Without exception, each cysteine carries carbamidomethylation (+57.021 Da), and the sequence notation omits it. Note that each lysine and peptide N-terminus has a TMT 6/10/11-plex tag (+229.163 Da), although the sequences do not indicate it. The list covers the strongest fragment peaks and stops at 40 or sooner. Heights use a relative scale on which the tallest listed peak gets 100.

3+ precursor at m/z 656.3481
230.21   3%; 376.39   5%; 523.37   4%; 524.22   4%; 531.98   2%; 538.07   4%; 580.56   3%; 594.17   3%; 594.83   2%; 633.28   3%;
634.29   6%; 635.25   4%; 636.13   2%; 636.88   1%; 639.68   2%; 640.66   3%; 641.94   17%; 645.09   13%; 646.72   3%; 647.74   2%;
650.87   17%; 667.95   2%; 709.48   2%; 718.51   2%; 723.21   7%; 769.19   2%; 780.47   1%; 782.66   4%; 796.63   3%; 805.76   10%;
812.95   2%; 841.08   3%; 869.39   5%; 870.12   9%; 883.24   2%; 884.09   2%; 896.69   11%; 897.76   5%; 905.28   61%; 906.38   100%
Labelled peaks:
376.39	y1
523.37	y2
667.95	y9²⁺
841.08	y13²⁺
633.28	b5
905.28	b8
796.63	b13²⁺
634.29	y3-NH3
Top candidate: GGSTTGSQFLEQFK with a sodium ion in place of a proton (+21.982 Da); the site is not settled 90%
Taxon: Homo sapiens | Precursor neutral mass: 1966.022 Da

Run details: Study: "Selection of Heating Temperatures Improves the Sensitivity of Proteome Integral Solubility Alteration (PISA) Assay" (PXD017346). Organism: Homo sapiens. The study evaluates how the choice of heating temperatures affects the sensitivity of the proteome integral solubility alteration (PISA) thermal shift assay. Human cell line lysate was treated with a ligand (here 10 mM NAD) or control, heated at selected temperatures (52 and 54 °C), and the soluble fractions were compared by TMT-based quantitative proteomics. Experimental condition: material: cell line lysate. The protease used was trypsin. The spectra come from Orbitrap Fusion, and fragmentation was by CID. Expect fragment mass errors of up to 0.5 m/z.